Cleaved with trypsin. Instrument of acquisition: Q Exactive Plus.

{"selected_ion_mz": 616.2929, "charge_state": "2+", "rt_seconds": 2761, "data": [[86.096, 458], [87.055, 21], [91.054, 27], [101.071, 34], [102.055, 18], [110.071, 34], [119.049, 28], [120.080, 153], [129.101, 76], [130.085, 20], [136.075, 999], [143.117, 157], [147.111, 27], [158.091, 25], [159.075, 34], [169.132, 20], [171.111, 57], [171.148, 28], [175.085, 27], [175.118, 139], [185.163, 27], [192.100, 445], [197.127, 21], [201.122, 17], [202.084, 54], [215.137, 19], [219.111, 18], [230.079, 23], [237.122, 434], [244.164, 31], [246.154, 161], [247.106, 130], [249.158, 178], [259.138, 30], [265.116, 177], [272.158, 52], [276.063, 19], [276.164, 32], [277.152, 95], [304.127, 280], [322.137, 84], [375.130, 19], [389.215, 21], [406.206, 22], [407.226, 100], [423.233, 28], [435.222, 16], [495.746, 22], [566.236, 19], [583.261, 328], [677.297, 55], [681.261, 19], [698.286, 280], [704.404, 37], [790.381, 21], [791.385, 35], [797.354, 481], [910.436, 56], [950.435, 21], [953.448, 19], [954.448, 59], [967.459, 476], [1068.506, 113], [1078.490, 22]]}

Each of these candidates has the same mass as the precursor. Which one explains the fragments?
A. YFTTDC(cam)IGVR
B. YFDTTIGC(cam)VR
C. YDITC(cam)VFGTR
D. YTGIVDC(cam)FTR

Option: D; peptide: YTGIVDC(cam)FTR.

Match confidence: almost certain, 99%
Identified fragments: 175.118 (y1), 276.164 (y2), 423.233 (y3), 583.261 (y4), 698.286 (y5), 797.354 (y6), 910.436 (y7), 967.459 (y8), 1068.506 (y9), 265.116 (b2), 322.137 (b3), 435.222 (b4), 158.091 (y1-NH3), 259.138 (y2-NH3), 406.206 (y3-NH3), 566.236 (y4-NH3), 681.261 (y5-NH3), 950.435 (y8-NH3), 247.106 (b2-H2O), 304.127 (b3-H2O), 237.122 (a2), 407.226 (a4), 143.117 (int(GI-CO)), 159.075 (int(TG)), 171.111 (int(GI)), 272.158 (int(TGI)), 276.063 (int(DC(cam))), 375.130 (int(VDC(cam))), 86.096 (Imm-L/I), 120.080 (Imm-F), 136.075 (Imm-Y)